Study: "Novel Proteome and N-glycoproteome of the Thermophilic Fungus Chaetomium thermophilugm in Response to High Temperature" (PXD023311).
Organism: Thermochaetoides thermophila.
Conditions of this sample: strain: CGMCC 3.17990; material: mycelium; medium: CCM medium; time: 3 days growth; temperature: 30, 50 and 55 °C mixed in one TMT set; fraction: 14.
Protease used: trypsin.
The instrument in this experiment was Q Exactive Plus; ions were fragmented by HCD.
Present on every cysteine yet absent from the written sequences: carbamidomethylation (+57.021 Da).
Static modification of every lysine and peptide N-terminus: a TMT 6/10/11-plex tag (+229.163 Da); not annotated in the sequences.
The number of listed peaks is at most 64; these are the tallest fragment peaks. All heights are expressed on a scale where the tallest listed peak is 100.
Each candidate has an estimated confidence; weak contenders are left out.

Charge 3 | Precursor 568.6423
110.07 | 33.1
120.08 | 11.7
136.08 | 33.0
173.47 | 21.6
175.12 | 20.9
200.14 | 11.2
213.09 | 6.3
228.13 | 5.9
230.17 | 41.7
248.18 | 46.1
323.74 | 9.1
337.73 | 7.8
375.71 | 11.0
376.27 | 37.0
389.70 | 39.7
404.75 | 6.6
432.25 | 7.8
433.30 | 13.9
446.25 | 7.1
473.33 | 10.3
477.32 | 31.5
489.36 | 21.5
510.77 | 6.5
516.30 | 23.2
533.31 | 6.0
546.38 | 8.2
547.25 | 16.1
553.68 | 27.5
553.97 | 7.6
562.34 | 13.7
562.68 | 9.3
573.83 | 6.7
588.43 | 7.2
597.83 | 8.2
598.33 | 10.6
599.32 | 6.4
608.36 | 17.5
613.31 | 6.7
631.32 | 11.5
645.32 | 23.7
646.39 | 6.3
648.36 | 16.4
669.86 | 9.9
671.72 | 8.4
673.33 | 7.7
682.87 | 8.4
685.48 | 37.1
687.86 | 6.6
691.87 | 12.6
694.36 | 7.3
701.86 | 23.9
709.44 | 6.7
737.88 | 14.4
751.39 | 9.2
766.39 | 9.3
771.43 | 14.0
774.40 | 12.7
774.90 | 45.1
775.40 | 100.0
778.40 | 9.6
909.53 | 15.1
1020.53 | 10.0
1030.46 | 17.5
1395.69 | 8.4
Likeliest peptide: SKPMEYTSFR
Posterior probability: 0.99
Other possibilities: none close
Mods: only the fixed ones | Calculated mass: 1702.9118 Da | Backbone bonds with an ion: 7 of 9 | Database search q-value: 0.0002 | Species: Chaetomium thermophilum
Peak annotations: 120.08 is imm. F | 136.08 is imm. Y | 175.12 is y1 | 230.17 is tag ion | 337.73 is b2++ | 516.30 is b5++ | 597.83 is b6++ | 598.33 is b6++ isotope | 648.36 is b7++ | 673.33 is y5 | 682.87 is b8-H2O++ | 691.87 is b8++ | 694.36 is y9++ | 1030.46 is y8